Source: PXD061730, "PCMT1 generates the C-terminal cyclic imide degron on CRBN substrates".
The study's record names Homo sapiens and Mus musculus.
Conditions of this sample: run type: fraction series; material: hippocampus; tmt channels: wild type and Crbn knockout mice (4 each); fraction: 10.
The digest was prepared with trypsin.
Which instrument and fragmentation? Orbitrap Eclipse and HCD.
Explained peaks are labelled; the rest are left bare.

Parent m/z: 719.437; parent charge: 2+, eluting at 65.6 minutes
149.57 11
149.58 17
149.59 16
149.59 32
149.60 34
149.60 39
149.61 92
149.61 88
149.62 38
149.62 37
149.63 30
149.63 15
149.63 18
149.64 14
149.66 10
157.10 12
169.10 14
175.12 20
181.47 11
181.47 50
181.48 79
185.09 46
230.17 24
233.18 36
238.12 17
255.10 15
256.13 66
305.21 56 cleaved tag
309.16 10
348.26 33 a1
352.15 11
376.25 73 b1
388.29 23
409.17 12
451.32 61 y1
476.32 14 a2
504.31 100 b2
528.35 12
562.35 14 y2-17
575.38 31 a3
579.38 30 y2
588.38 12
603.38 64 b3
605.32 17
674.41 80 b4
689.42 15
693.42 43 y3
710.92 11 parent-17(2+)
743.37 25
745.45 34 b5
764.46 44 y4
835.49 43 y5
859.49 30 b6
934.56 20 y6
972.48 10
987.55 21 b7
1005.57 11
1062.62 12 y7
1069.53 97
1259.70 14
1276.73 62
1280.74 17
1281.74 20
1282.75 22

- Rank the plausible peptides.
  (tmtpro)-AQVAANQK(tmtpro)
Confidence: secure, 99%